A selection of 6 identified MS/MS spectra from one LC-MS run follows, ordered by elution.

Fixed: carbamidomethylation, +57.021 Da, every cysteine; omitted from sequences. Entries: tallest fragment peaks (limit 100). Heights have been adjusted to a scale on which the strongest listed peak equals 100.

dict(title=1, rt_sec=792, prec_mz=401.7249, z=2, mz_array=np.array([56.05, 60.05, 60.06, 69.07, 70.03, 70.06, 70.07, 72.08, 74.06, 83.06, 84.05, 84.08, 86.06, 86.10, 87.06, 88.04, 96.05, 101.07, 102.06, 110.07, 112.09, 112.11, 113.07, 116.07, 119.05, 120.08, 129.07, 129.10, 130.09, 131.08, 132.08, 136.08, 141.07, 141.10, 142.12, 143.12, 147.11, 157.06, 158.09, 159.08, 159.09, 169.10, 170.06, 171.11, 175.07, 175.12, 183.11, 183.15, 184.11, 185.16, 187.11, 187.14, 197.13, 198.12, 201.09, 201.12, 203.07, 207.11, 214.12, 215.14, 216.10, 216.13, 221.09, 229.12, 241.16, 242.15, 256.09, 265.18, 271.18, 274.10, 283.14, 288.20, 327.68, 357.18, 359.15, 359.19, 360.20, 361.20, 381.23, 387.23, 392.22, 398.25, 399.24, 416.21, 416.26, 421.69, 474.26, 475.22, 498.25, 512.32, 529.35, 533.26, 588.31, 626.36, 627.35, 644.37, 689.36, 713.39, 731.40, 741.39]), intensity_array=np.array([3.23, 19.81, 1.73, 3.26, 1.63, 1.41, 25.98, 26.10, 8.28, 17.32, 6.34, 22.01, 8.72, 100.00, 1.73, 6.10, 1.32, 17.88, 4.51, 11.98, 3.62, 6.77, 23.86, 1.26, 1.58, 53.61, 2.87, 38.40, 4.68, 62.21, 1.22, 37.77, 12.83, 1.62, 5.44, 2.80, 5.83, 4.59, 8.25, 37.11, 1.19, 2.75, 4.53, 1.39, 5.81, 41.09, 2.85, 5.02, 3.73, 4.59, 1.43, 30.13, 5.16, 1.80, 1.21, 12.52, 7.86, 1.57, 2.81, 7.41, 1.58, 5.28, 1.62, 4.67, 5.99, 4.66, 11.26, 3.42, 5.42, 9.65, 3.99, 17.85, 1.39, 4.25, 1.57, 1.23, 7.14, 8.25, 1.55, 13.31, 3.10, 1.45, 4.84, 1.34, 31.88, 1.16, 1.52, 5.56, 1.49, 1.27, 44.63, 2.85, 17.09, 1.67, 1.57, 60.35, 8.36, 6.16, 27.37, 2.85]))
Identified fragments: y1+ +R 175.12; y2+ +I 288.20; y3+ +Q 416.26; y4+ +L 529.35; y4++ 265.18; y5+ +D 644.37; y6+ +S 731.40; b2+ +AS 159.08; b3+ +D 274.10; y1-NH3+ 158.09; y2-NH3+ 271.18; y3-H2O+ 398.25; y3-NH3+ 399.24; y4-NH3+ 512.32; y5-H2O+ 626.36; y5-NH3+ 627.35; y6-H2O+ 713.39; b2-H2O+ 141.07; b3-H2O+ 256.09; a2+ 131.08; internal-SD-CO 175.07; internal-DL-CO 201.12; internal-SD 203.07; internal-DL 229.12; internal-LQ 242.15; internal-DLQ 357.18; immonium S 60.05; immonium Q-NH3 84.05; immonium L/I 86.10; immonium D 88.04; immonium Q 101.07; immonium R-NH3 112.09
Possible sequences:
  ASDLQIR, probability 0.99
Precursor error: +1.0 ppm; Share of listed intensity explained: 54%; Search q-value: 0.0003; Protein: PilH (pilH, O30385); Residues: 141-147

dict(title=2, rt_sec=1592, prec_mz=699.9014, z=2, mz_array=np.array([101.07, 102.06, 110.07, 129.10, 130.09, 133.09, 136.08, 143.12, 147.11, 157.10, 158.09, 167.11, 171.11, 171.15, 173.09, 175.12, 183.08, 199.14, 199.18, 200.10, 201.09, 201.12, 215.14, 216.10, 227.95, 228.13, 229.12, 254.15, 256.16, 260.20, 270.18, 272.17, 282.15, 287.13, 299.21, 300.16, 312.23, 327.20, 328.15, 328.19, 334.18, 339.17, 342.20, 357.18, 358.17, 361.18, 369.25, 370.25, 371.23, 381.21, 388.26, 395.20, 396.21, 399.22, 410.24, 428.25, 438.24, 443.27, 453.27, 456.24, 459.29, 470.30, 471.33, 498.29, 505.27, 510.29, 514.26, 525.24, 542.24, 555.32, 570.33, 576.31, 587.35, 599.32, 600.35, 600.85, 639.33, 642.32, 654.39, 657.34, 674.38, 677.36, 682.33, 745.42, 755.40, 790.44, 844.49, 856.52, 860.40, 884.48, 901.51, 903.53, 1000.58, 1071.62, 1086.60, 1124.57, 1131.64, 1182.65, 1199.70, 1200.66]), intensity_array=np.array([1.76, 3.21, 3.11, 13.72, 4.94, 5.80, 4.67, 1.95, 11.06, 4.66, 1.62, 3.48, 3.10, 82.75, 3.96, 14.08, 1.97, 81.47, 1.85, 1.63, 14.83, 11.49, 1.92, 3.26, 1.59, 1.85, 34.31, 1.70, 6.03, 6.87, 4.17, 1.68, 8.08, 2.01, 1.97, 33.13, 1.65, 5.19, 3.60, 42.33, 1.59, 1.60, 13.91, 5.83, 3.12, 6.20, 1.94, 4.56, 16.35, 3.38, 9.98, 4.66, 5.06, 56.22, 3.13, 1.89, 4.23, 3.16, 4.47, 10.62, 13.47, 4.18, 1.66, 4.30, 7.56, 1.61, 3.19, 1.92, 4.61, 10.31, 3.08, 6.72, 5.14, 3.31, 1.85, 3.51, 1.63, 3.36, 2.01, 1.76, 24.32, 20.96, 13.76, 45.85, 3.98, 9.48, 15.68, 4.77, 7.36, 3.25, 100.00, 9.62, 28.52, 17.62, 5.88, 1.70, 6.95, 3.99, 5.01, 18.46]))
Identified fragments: y1+ +K 147.11; y2+ +L 260.20; y3+ +Q 388.26; y4+ +A 459.29; y5+ +Q 587.35; y6+ +S 674.38; y7+ +A 745.42; y8+ +V 844.49; y9+ +G 901.51; y10+ +V 1000.58; y11+ +A 1071.62; y12+ +E 1200.66; b2+ +VV 199.14; b3+ +E 328.19; b4+ +A 399.22; b5+ +V 498.29; b6+ +G 555.32; b7+ +V 654.39; y1-H2O+ 129.10; y1-NH3+ 130.09; y3-H2O+ 370.25; y3-NH3+ 371.23; y5-NH3+ 570.33; y9-NH3+ 884.48; y12-H2O+ 1182.65; b4-H2O+ 381.21; a2+ 171.15; a5+ 470.30; internal-AV-CO 143.12; internal-VG 157.10; internal-AV 171.11; internal-EA-CO 173.09; internal-EA-H2O 183.08; internal-QA 200.10; internal-EA 201.09; internal-VE-CO 201.12; internal-SQ 216.10; internal-AVG 228.13; internal-VE 229.12; internal-VEA-H2O 282.15; internal-ASQ 287.13; internal-VEA 300.16; internal-AVGV 327.20; internal-EAVG 357.18; internal-ASQA 358.17; immonium Q 101.07; immonium E 102.06
Possible sequences:
  VVEAVGVASQAQLK, probability 0.99
Precursor error: +0.3 ppm; Share of listed intensity explained: 75%; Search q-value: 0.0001; Protein: Phasin family protein (MXAN_3079, Q1D7U1); Residues: 133-146

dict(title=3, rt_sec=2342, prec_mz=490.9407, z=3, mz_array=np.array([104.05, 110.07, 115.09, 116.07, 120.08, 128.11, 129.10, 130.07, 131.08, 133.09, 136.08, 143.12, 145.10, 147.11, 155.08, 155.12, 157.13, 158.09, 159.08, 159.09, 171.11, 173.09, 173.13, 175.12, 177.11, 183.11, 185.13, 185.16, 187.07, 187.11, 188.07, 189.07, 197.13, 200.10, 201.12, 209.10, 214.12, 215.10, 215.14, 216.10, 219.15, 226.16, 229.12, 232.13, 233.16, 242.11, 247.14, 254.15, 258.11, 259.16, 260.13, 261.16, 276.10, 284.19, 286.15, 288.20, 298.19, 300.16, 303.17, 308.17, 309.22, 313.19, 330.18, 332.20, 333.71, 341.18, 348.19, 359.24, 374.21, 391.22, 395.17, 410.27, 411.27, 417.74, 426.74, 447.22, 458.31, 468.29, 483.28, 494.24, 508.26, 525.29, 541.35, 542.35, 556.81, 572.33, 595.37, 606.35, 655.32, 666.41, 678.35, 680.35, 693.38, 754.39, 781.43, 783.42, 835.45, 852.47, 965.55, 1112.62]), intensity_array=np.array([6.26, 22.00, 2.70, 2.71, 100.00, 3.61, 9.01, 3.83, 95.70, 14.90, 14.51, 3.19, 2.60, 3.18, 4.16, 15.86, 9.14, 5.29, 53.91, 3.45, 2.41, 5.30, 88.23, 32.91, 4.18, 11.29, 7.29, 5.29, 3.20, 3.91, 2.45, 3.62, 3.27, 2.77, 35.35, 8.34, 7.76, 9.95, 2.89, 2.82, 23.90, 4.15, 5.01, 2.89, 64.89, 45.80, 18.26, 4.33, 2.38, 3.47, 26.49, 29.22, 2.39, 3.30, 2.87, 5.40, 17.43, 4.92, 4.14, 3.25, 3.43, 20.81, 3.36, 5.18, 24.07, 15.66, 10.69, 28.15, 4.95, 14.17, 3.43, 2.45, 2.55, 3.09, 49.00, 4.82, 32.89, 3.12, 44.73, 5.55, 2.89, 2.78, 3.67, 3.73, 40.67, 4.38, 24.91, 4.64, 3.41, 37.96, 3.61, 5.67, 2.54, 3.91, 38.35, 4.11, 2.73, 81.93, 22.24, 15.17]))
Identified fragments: y1+ +R 175.12; y2+ +I 288.20; y3+ +A 359.24; y4+ +V 458.31; y5+ +H 595.37; y5++ 298.19; y6+ +A 666.41; y6++ 333.71; y7+ +D 781.43; y7++ 391.22; y8+ +A 852.47; y8++ 426.74; y9+ +L 965.55; y9++ 483.28; y10+ +F 1112.62; y10++ 556.81; y11++ +V 606.35; b2+ +SA 159.08; b3+ +T 260.13; y1-NH3+ 158.09; y8-NH3+ 835.45; y8-H2O++ 417.74; b3-H2O+ 242.11; b4-H2O+ 341.18; a2+ 131.08; a3+ 232.13; internal-VA-CO 143.12; internal-AT-CO 145.10; internal-AT-H2O 155.08; internal-LA-CO 157.13; internal-VA 171.11; internal-AT 173.09; internal-TV-CO 173.13; internal-TV-H2O 183.11; internal-LA 185.13; internal-AD 187.07; internal-TV 201.12; internal-AH 209.10; internal-VF-CO 219.15; internal-FL-CO 233.16; internal-VF 247.14; internal-ADA 258.11; internal-FL 261.16; internal-LAD 300.16; internal-AHV 308.17; internal-TVF-H2O 330.18; internal-FLA 332.20; internal-TVF 348.19; internal-ADAH 395.17; internal-FLAD 447.22; immonium H 110.07; immonium F 120.08
Possible sequences:
  SATVFLADAHVAIR, probability 0.99
Precursor error: +0.8 ppm; Share of listed intensity explained: 84%; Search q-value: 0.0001; Protein: TonB-dependent receptor (MXAN_7331, Q1CVX9); Residues: 731-744

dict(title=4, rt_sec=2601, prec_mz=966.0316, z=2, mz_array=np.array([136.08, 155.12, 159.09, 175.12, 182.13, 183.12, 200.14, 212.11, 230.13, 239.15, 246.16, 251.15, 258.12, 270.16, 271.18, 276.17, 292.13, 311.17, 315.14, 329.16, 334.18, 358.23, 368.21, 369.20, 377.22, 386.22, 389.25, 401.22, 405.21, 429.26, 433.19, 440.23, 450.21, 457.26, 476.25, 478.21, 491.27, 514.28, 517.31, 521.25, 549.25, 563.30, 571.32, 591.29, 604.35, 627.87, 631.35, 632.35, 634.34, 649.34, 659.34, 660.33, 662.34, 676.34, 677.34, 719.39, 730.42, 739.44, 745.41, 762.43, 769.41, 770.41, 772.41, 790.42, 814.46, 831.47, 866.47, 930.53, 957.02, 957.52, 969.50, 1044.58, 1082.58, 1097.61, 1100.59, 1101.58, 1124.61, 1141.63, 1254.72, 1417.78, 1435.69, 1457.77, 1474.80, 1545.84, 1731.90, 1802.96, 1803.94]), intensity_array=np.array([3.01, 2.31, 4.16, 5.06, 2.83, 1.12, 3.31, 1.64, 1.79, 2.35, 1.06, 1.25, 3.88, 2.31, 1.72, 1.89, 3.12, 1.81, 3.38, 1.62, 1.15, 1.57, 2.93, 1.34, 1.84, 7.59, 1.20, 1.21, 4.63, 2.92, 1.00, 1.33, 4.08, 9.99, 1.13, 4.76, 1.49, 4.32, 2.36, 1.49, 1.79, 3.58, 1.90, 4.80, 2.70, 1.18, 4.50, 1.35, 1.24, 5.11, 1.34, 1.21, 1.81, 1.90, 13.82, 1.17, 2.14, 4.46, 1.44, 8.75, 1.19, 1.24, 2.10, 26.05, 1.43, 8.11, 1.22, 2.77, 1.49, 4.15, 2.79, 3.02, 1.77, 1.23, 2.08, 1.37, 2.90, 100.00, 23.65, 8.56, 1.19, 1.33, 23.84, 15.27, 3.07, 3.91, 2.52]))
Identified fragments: y1+ +R 175.12; y2+ +T 276.17; y3+ +I 389.25; y5+ +GA 517.31; y6+ +N 631.35; y7+ +V 730.42; y8+ +T 831.47; y9+ +V 930.53; y10+ +N 1044.58; y11+ +P 1141.63; y11++ 571.32; y12+ +L 1254.72; y12++ 627.87; y13+ +Y 1417.78; y14+ +G 1474.80; y15+ +A 1545.84; y16+ +W 1731.90; y16++ 866.47; y17+ +A 1802.96; b2+ +KA 200.14; b3+ +W 386.22; b4+ +A 457.26; b5+ +G 514.28; b6+ +Y 677.34; b7+ +L 790.42; b10+ +PNV 1100.59; y11-NH3+ 1124.61; y14-NH3+ 1457.77; b2-H2O+ 182.13; b2-NH3+ 183.12; b3-H2O+ 368.21; b3-NH3+ 369.20; b4-NH3+ 440.23; b6-H2O+ 659.34; b7-H2O+ 772.41; b10-H2O+ 1082.58; a3+ 358.23; a4+ 429.26; a6+ 649.34; a7+ 762.43; prec-H2O++ 957.02; prec-NH3++ 957.52; internal-AW-CO 230.13; internal-AW 258.12; internal-AGY 292.13; internal-WAG 315.14; internal-AGYL 405.21; internal-WAGY 478.21; immonium Y 136.08; immonium W 159.09
Possible sequences:
  KAWAGYLPNVTVNGAITR, probability 0.99
Precursor error: +3.2 ppm; Share of listed intensity explained: 83%; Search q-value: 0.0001; Protein: Outer membrane efflux protein domain protein (MXAN_6487, Q1CYB4); Residues: 53-70

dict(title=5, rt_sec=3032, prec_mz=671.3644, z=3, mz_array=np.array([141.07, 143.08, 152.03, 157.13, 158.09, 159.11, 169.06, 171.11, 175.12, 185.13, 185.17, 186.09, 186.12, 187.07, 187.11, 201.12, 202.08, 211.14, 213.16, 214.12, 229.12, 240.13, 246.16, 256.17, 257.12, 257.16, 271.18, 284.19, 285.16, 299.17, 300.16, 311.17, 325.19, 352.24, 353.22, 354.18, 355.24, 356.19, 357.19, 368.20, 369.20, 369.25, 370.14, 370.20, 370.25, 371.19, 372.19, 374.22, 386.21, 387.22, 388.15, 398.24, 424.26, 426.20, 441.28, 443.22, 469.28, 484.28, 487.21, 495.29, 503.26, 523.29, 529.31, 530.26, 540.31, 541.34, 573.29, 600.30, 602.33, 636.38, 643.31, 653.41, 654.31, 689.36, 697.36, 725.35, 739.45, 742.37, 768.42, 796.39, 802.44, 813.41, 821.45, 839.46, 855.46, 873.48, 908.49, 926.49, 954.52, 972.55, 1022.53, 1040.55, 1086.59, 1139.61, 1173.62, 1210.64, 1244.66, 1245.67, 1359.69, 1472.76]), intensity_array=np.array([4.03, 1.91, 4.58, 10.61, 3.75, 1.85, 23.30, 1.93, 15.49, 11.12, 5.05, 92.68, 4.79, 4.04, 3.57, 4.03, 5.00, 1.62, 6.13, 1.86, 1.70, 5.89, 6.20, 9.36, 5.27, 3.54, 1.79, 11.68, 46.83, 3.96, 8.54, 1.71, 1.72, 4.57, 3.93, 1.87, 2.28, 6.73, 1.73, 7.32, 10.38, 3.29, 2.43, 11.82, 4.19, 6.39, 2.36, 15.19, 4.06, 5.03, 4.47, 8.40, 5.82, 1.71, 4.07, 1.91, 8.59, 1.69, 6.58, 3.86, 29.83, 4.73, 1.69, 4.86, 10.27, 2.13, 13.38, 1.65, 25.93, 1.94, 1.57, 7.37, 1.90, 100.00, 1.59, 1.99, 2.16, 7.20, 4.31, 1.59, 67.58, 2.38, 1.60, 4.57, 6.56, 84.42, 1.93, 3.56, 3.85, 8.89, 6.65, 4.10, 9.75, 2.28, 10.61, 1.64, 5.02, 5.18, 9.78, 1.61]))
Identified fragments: y1+ +R 175.12; y2+ +A 246.16; y3+ +Q 374.22; y4+ +E 503.26; y5+ +V 602.33; y6+ +S 689.36; y7+ +I 802.44; y8+ +A 873.48; y9+ +V 972.55; y10+ +N 1086.59; y11+ +S 1173.62; y12+ +A 1244.66; y13+ +D 1359.69; y14+ +L 1472.76; b2+ +GQ 186.09; b3+ +V 285.16; b4+ +L 398.24; b5+ +A 469.28; b6+ +A 540.31; b8+ +LD 768.42; b9+ +A 839.46; b10+ +S 926.49; b12+ +NV 1139.61; b13+ +A 1210.64; y3-NH3+ 357.19; y8-H2O+ 855.46; b2-NH3+ 169.06; b6-NH3+ 523.29; b7-NH3+ 636.38; b9-H2O+ 821.45; b10-H2O+ 908.49; b11-H2O+ 1022.53; a2+ 158.09; a3+ 257.16; a4+ 370.25; a5+ 441.28; internal-AA 143.08; internal-LA-CO 157.13; internal-SV-CO 159.11; internal-VA 171.11; internal-LA 185.13; internal-VL-CO 185.17; internal-NV-CO 186.12; internal-DA 187.07; internal-SV 187.11; internal-IS 201.12; internal-SN 202.08; internal-VL 213.16; internal-NV 214.12; internal-LD 229.12; internal-LAA 256.17; internal-ALD 300.16; internal-VLAA 355.24; internal-LAAL 369.25; internal-AALD 371.19; internal-DASN 388.15; y12+ iso1 1245.67
Possible sequences:
  GQVLAALDASNVAISVEQAR, probability 0.99
Precursor error: +0.8 ppm; Share of listed intensity explained: 80%; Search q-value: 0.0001; Protein: Efflux transporter, RND family, MFP subunit (MXAN_2968, Q1D846); Residues: 97-116

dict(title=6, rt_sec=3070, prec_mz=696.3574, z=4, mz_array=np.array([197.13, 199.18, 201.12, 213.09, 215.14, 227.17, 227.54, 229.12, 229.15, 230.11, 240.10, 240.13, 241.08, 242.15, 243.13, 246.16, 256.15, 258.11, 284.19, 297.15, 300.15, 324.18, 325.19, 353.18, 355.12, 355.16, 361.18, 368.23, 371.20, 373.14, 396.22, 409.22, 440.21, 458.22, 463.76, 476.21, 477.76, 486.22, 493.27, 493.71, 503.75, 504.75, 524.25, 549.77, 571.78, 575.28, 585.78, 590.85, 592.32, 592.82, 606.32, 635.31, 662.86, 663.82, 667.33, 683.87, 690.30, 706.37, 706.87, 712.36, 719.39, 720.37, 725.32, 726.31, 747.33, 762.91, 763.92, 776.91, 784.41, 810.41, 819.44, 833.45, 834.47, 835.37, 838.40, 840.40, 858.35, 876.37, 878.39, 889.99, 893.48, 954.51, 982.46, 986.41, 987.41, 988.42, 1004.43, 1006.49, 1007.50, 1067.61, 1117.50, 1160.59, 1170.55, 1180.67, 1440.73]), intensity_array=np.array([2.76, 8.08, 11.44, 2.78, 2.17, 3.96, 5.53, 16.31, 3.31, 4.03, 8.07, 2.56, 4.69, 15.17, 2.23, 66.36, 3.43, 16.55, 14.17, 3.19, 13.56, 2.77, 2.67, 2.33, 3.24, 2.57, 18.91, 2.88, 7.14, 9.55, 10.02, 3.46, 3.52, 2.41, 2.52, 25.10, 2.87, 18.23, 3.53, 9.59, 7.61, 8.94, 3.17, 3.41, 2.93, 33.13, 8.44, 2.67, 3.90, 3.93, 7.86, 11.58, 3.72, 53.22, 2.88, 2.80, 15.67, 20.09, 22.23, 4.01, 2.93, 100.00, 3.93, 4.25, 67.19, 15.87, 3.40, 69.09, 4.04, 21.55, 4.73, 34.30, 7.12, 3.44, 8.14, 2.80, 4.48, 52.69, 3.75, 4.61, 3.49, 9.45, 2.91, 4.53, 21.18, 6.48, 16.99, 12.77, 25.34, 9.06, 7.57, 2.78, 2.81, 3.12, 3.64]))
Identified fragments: y2+ +AR 246.16; y3+ +D 361.18; y4+ +D 476.21; y5+ +V 575.28; y6+ +D 690.30; y7+ +G 747.33; y8+ +E 876.37; y9+ +Q 1004.43; y10+ +L 1117.50; b2+ +LD 229.12; b3+ +A 300.15; b4+ +A 371.20; b5+ +D 486.22; b11+ 1170.55; b11++ 585.78; b12++ +V 635.31; b13++ +G 663.82; b14++ +L 720.37; b15++ +I 776.91; b16++ +L 833.45; b17++ +L 889.99; y8-H2O+ 858.35; y9-H2O+ 986.41; y9-NH3+ 987.41; y9-H2O++ 493.71; b4-H2O+ 353.18; a2+ 201.12; a5+ 458.22; internal-LI-CO 199.18; internal-DP 213.09; internal-EL-CO 215.14; internal-LI 227.17; internal-QE-CO 230.11; internal-QE-H2O 240.10; internal-LQ 242.15; internal-EL 243.13; internal-QE 258.11; internal-AADP 355.16; internal-DAAD 373.14
Possible sequences:
  LDAADPELHHAVGLILLQEGDVDDAR, probability 0.99
Precursor error: +2.6 ppm; Share of listed intensity explained: 69%; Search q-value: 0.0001; Protein: Adventurous gliding motility protein AglT (aglT, Q1D2U6); Residues: 225-250

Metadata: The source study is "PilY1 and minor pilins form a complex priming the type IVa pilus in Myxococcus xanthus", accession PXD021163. Taxon: Myxococcus xanthus DK 1622. The study asks how PilY1 and four minor pilins contribute to type IVa pilus extension in Myxococcus xanthus. Label-free proteomics was used on whole-cell extracts of cells grown on CTT agar and on pull-downs of tagged PilY1.3 or PilW3 against tagged GFP controls, to find interaction partners within the pilus machine. The sample: strain: DK1622 derivative. Digest: trypsin. Data acquired on Q Exactive.